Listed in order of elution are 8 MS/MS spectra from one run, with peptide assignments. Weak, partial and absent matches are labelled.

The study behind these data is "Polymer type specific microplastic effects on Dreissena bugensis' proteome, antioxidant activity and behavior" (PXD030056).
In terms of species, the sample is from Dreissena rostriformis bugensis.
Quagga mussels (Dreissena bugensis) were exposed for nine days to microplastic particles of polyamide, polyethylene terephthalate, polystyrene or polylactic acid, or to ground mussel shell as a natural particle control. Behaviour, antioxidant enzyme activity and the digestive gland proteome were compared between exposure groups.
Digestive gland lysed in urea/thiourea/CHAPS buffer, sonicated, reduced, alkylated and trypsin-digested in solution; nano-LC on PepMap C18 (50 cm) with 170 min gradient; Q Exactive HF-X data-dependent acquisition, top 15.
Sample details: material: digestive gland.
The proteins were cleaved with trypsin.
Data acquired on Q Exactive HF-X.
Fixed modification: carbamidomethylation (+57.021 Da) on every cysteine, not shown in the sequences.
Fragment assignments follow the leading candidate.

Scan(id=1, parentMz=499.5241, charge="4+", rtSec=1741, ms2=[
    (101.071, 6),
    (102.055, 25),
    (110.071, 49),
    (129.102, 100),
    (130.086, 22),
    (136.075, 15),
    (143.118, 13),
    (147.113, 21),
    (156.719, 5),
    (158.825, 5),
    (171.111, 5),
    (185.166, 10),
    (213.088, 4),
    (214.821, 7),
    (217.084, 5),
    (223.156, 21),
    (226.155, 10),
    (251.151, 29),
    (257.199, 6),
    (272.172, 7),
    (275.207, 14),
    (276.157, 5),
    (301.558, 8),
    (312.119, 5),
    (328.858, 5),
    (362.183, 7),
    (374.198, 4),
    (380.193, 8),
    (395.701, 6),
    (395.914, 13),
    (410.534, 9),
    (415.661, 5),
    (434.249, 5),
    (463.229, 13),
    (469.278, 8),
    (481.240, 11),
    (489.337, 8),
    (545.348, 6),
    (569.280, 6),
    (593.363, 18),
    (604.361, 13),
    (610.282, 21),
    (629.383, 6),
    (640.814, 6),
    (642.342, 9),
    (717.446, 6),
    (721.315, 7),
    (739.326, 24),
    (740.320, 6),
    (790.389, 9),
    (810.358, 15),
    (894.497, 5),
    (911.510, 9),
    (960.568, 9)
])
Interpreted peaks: none
Match: unassigned
Observed mass: 1994.067 Da

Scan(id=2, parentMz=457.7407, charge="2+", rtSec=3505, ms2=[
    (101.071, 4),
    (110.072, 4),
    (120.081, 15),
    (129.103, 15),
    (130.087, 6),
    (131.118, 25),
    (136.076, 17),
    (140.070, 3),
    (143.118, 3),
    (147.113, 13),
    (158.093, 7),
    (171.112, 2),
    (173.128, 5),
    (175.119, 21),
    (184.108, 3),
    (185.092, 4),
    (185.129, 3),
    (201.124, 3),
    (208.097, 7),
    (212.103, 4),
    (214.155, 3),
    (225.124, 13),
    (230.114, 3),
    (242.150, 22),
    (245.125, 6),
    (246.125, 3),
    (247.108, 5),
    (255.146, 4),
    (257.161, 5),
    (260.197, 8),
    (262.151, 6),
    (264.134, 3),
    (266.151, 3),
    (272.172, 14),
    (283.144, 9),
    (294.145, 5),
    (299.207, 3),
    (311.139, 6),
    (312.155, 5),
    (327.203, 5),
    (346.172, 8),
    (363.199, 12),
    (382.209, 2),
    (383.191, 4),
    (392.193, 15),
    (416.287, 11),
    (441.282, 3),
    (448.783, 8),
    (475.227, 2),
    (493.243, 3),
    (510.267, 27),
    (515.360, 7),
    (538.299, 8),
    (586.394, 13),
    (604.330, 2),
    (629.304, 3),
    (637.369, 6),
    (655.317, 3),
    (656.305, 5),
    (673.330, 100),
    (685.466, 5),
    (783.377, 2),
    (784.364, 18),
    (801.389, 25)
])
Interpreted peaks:
| m/z | ion |
|---|---|
| 175.12 | y_1+ |
| 262.15 | y_2+ |
| 363.20 | y_3+ |
| 510.27 | y_4+ |
| 673.33 | y_5+ |
| 801.39 | y_6+ |
| 242.15 | b_2+ |
| 158.09 | y_1-NH3+ |
| 245.13 | y_2-NH3+ |
| 346.17 | y_3-NH3+ |
| 493.24 | y_4-NH3+ |
| 655.32 | y_5-H2O+ |
| 656.31 | y_5-NH3+ |
| 783.38 | y_6-H2O+ |
| 784.36 | y_6-NH3+ |
| 392.19 | y_6-H2O++ |
| 225.12 | b_2-NH3+ |
| 214.16 | a_2+ |
| 283.14 | int YF-CO |
| 311.14 | int YF |
| 101.07 | Imm-Q |
| 120.08 | Imm-F |
| 136.08 | Imm-Y |
Match: IQYFTSR [confident]
Monoisotopic mass: 913.4658 Da
Error: +1.2 ppm
Bonds covered: 6 of 6
Observed mass: 913.467 Da
Residues whose order the peaks leave open: none

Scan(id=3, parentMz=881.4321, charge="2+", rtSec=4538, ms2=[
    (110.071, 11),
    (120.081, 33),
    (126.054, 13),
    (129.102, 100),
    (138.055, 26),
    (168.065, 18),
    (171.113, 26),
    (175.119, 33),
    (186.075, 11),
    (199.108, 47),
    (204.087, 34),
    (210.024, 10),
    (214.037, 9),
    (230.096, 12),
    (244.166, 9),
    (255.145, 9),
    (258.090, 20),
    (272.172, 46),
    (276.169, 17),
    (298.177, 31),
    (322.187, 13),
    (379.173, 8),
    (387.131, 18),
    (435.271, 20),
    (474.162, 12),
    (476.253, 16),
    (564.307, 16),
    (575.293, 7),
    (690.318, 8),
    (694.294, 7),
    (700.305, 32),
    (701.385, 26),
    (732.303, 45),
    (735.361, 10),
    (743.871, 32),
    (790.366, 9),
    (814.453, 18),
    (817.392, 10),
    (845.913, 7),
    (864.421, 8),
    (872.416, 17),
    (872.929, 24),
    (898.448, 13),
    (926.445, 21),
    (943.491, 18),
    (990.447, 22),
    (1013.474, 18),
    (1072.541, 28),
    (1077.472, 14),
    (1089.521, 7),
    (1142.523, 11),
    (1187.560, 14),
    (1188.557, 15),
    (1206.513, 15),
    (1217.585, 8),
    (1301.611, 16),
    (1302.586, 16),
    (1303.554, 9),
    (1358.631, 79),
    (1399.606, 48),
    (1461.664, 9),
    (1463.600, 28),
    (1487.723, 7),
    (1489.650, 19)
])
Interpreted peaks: none
Match: unassigned
Observed mass: 1760.850 Da

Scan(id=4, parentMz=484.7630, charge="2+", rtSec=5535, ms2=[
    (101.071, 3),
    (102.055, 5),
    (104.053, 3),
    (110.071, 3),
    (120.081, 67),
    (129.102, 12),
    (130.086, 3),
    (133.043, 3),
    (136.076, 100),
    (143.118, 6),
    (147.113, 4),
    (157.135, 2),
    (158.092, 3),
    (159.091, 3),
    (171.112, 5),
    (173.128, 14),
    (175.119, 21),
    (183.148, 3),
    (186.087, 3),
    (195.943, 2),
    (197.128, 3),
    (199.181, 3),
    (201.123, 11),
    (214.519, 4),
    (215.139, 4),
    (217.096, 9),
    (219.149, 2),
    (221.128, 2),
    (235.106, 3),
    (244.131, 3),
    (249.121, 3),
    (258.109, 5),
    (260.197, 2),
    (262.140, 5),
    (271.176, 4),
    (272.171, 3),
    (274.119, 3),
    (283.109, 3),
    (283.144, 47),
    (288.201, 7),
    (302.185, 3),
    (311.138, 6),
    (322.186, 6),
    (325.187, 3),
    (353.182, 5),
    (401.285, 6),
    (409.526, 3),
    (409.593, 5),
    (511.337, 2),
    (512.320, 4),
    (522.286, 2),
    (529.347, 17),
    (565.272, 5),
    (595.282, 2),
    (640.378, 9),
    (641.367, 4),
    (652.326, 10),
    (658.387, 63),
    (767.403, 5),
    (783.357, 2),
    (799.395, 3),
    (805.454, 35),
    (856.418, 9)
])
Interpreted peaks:
| m/z | ion |
|---|---|
| 175.12 | y_1+ |
| 288.20 | y_2+ |
| 401.29 | y_3+ |
| 529.35 | y_4+ |
| 658.39 | y_5+ |
| 805.45 | y_6+ |
| 311.14 | b_2+ |
| 158.09 | y_1-NH3+ |
| 271.18 | y_2-NH3+ |
| 511.34 | y_4-H2O+ |
| 512.32 | y_4-NH3+ |
| 640.38 | y_5-H2O+ |
| 641.37 | y_5-NH3+ |
| 283.14 | a_2+ |
| 258.11 | int EQ |
| 101.07 | Imm-Q |
| 102.06 | Imm-E |
| 120.08 | Imm-F |
| 136.08 | Imm-Y |
Match: YFEQLLR [confident]
Monoisotopic mass: 967.5127 Da
Error: -1.3 ppm
Bonds covered: 6 of 6
Observed mass: 967.511 Da
Residues whose order the peaks leave open: none

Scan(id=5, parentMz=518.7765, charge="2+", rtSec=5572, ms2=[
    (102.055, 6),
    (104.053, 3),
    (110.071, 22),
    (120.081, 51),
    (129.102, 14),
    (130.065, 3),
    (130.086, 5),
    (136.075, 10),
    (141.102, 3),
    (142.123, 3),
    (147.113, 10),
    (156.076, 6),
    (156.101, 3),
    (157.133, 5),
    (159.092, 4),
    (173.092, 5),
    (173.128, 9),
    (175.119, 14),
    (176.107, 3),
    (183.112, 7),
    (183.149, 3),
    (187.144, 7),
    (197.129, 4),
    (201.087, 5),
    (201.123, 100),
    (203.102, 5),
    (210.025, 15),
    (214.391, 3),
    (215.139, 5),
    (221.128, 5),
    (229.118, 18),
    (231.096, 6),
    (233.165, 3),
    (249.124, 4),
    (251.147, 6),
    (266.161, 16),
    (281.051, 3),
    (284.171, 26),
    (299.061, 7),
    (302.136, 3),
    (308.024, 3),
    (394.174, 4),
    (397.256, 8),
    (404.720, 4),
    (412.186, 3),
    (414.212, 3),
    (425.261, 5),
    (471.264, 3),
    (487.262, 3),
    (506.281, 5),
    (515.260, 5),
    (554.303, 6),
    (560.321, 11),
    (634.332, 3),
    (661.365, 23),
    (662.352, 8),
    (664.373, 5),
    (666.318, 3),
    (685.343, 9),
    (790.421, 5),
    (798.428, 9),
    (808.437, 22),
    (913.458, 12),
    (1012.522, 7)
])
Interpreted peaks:
| m/z | ion |
|---|---|
| 147.11 | y_1+ |
| 284.17 | y_2+ |
| 397.26 | y_3+ |
| 560.32 | y_4+ |
| 661.37 | y_5+ |
| 808.44 | y_6+ |
| 404.72 | y_6++ |
| 229.12 | b_2+ |
| 129.10 | y_1-H2O+ |
| 130.09 | y_1-NH3+ |
| 266.16 | y_2-H2O+ |
| 790.42 | y_6-H2O+ |
| 201.12 | a_2+ |
| 221.13 | int FT-CO |
| 249.12 | int FT |
| 394.17 | int FTY-H2O |
| 412.19 | int FTY |
| 414.21 | int YLH |
| 515.26 | int TYLH |
| 110.07 | Imm-H |
| 120.08 | Imm-F |
| 136.08 | Imm-Y |
Match: DLFTYLHK [probable]
Monoisotopic mass: 1035.5389 Da
Error: -0.5 ppm
Bonds covered: 6 of 7
Observed mass: 1035.538 Da
Residues whose order the peaks leave open: D1-L2

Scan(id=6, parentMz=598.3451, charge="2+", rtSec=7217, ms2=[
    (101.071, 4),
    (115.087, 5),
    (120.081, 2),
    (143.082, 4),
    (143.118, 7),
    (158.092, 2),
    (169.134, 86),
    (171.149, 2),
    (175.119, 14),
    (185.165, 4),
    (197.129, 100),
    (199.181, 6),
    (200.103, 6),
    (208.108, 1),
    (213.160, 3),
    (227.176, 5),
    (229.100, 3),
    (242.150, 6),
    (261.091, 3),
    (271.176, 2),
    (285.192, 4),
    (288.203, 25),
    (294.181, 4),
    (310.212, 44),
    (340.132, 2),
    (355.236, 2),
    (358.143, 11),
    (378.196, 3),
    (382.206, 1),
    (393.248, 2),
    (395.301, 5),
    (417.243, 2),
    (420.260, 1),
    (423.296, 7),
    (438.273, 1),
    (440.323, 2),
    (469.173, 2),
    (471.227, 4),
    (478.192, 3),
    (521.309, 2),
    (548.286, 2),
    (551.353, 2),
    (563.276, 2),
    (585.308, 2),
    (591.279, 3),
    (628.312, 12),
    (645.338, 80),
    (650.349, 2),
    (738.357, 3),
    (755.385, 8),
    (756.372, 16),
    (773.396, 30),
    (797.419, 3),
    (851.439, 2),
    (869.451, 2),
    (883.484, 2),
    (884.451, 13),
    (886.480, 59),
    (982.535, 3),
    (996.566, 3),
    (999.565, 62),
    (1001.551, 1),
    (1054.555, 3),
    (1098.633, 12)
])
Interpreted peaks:
| m/z | ion |
|---|---|
| 645.34 | y_5+ |
| 773.40 | y_6+ |
| 886.48 | y_7+ |
| 999.57 | y_8+ |
| 197.13 | b_2+ |
| 310.21 | b_3+ |
| 423.30 | b_4+ |
| 551.35 | b_5+ |
| 628.31 | y_5-NH3+ |
| 755.39 | y_6-H2O+ |
| 756.37 | y_6-NH3+ |
| 378.20 | y_6-H2O++ |
| 869.45 | y_7-NH3+ |
| 982.54 | y_8-NH3+ |
| 169.13 | a_2+ |
| 395.30 | a_4+ |
| 199.18 | int LL-CO |
| 227.18 | int LL |
| 242.15 | int LQ |
| 355.24 | int LLQ |
| 101.07 | Imm-Q |
Match: VPLLQHTLM[+15.9949]K [possible]
Observed mass: 1194.676 Da

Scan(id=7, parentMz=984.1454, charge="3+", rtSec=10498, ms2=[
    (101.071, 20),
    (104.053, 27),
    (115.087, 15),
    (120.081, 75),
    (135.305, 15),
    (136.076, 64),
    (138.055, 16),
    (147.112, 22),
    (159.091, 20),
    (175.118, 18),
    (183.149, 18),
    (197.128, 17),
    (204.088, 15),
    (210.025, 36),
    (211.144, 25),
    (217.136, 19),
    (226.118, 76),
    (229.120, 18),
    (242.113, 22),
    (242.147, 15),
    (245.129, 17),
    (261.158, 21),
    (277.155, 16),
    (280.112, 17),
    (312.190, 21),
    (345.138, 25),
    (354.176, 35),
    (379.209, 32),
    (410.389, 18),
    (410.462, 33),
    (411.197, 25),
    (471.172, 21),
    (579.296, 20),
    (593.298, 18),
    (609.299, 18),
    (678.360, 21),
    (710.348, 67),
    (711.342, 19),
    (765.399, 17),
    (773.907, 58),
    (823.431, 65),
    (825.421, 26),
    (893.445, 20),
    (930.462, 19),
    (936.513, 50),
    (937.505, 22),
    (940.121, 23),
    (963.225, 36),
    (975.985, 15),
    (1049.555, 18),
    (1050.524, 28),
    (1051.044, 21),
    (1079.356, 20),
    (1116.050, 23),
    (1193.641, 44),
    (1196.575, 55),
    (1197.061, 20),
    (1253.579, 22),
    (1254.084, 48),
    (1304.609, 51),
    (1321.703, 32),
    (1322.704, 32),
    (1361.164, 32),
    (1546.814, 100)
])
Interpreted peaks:
| m/z | ion |
|---|---|
| 175.12 | y_1+ |
| 379.21 | y_3+ |
| 609.30 | y_5+ |
| 710.35 | y_6+ |
| 823.43 | y_7+ |
| 936.51 | y_8+ |
| 1193.64 | y_11+ |
| 1321.70 | y_12+ |
| 1546.81 | y_14+ |
| 773.91 | y_14++ |
| 471.17 | b_3+ |
| 765.40 | y_14-NH3++ |
| 280.11 | a_2+ |
| 354.18 | int PQQ |
| 411.20 | int PQQG |
| 101.07 | Imm-Q |
| 120.08 | Imm-F |
| 136.08 | Imm-Y |
| 1322.70 | y_12+ isotope |
Match: CFYSSDGDFLIVPQQGSLLITTEFGR [probable]
Monoisotopic mass: 2949.4219 Da
Error: -2.5 ppm
Bonds covered: 10 of 25
Observed mass: 2949.414 Da
Residues whose order the peaks leave open: C1-Y3, S4-V12, P13-Q14, G16-L18, T22-E23, F24-G25

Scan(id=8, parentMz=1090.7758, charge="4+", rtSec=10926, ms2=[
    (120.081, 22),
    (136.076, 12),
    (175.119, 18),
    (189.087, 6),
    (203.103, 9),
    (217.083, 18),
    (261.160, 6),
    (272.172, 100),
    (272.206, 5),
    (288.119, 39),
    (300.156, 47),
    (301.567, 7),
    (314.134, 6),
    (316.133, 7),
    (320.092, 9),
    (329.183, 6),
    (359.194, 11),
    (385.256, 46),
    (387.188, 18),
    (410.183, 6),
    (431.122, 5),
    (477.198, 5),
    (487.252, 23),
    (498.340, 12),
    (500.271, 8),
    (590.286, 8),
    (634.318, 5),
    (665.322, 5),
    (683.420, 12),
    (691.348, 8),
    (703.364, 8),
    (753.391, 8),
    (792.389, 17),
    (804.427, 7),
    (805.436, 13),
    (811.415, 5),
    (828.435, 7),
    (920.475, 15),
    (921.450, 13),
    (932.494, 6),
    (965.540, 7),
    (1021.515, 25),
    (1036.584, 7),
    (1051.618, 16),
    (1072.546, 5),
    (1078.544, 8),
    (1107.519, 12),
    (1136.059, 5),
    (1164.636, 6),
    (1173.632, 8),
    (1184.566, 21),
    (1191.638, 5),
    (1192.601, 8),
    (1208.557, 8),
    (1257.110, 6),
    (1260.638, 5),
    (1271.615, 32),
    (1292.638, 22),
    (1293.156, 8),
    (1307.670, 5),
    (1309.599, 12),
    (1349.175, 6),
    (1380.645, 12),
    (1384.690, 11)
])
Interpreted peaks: none
Match: no reliable match
Observed mass: 4359.074 Da